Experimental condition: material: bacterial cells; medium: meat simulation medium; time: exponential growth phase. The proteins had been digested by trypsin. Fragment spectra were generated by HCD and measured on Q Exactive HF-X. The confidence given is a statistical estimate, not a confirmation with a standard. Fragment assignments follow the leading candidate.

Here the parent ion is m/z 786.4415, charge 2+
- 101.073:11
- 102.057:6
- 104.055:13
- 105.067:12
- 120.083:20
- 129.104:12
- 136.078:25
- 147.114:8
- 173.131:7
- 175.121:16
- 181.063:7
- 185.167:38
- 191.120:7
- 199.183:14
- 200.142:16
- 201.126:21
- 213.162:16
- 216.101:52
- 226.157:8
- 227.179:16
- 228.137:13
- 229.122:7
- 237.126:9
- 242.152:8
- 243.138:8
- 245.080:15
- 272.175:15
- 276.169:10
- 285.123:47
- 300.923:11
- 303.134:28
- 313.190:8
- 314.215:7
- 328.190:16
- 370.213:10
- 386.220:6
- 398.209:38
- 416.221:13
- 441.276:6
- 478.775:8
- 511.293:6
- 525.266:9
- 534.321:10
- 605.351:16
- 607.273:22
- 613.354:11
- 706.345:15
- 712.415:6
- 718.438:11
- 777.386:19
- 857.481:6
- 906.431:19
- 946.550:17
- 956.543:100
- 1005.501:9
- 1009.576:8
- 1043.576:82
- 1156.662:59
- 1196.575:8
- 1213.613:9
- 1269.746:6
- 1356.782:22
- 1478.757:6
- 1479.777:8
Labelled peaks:
956.543	y8
1043.576	y9
1156.662	y10
216.101	b2
285.123	b3-18
398.209	b4-18
303.134	b3
1356.782	y12
201.126	internal-SI
120.083	imm F
200.142	internal-NL-28
175.121	y1
227.179	internal-IL
272.175	y2
199.183	internal-IL-28
228.137	internal-NL
416.221	b4
613.354	y5
101.073	imm Q
478.775	y8^2
173.131	internal-SI-28
1269.746	y11
386.220	y3
712.415	y6
511.293	b5-18
What it could be:
  SQSILSPFVNLNPR - 99%
Formula: C70H114N20O21
Monoisotopic mass: 1570.8467 Da
Share of listed intensity explained: 58%
Species: Leuconostoc gelidum
Order taken from the database: S1-Q2, P7-F8, N10-L11